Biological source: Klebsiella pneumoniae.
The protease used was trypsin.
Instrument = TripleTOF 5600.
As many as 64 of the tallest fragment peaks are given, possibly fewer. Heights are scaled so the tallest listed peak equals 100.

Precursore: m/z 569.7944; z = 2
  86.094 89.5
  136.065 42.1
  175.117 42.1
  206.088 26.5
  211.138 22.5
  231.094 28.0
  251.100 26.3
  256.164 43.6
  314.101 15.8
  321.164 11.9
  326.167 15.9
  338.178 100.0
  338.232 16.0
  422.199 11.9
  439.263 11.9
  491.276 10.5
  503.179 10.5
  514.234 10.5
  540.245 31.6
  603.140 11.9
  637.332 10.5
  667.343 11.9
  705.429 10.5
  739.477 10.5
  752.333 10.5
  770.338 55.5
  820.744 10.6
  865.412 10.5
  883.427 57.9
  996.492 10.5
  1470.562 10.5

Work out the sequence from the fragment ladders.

Precursor neutral mass is 1137.574 Da (m/z 569.7944, charge state 2+).

y series | from C-terminus | start H2O + H+ (19.018):
y1 175.117: +156.099 = R
y2 338.178: +163.061 = Y
y4 540.245: +202.067 = a gap that fits A + M, or D + S (order open)
y6 770.338: +230.093 = a gap that fits E + T, or M + V (order open)
y7 883.427: +113.089 = L/I
y8 996.492: +113.065 = L/I
From the last y ion to the intact peptide (MH+): 142.09 = a gap consistent with A + A

Together the steps give <gap 142.09>LL<gap 230.093><gap 202.067>YR, with each open stretch written as its mass. I and L are not distinguished.

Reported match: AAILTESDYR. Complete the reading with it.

AA weighs 142.074, for the gap of 142.09.
TE weighs 230.090, for the gap of 230.093.
SD weighs 202.059, for the gap of 202.067.
Whole peptide: calculated 1137.567 Da, measured 1137.574.

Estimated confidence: 0.99
Fragment matches: immonium L/I (86.094), y1+ (175.117), b3+ (256.164), y2+ (338.178), y4+ (540.245), y6-H2O+ (752.333), y6+ (770.338), y7-H2O+ (865.412), y7+ (883.427), y8+ (996.492)